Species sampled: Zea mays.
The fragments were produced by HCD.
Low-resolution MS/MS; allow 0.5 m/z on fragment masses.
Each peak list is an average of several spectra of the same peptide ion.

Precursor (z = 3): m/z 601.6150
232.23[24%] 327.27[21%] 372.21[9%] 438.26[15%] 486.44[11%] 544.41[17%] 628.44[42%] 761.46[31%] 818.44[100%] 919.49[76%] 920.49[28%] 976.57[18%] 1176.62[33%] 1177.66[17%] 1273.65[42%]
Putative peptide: TEDALPADATGSASHFGR (90%)
PTMs: none
Chemical formula: C75H115N23O29
Peak assignments: 232.23 = y2, 372.21 = y7-H2O 2+, 544.41 = y11-H2O 2+, 628.44 = y13-H2O 2+, 761.46 = y7, 818.44 = y8, 919.49 = y9, 920.49 = y9 isotope, 1176.62 = y12, 1177.66 = y12 isotope, 1273.65 = y13